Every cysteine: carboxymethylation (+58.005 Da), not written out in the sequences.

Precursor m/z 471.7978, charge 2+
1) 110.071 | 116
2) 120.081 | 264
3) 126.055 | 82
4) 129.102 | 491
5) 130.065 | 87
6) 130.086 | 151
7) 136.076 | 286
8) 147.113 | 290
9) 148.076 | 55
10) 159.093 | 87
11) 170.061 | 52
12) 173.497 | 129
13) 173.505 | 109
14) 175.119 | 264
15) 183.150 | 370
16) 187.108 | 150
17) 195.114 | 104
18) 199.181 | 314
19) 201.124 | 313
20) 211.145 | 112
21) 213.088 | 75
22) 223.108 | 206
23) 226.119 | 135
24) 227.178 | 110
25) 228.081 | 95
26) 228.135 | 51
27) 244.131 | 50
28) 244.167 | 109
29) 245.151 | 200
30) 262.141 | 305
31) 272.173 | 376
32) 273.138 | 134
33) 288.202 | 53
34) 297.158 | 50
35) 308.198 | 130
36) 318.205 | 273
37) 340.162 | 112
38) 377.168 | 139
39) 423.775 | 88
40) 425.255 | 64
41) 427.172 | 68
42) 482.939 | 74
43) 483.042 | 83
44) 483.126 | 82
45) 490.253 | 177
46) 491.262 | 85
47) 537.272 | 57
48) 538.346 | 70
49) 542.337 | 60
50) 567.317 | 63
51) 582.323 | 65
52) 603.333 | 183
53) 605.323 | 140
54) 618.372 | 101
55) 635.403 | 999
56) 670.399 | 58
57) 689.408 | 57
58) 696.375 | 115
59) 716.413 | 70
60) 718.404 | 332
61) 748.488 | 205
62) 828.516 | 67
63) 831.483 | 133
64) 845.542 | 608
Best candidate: PPLPLHIR
Probability correct: 99%
Modified residues: none; Calculated monoisotopic mass: 941.5811 Da; Precursor error: -0.0 ppm; Cleavages seen: 7 of 7; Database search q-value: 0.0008; From protein: Phosphatase and actin regulator 4 (PHACTR4, Q8IZ21); Location: 413-420; Species: Homo sapiens; Peptide ends: one end was not made by the enzyme; Order not fixed by the main ion series: none
Assignments:
175.119,y1
288.202,y2
425.255,y3
538.346,y4
635.403,y5
318.205,y5^2+
748.488,y6
845.542,y7
195.114,b2
308.198,b3
618.372,y5-NH3
828.516,y7-NH3
110.071,immonium H

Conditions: Species: Homo sapiens. Recorded for this sample: material: immortalized podocytes, streptavidin pulldown; treatment: BioID bait Cdc42; genotype: wild type. Protease: trypsin. The experiment used Orbitrap Fusion as its mass spectrometer.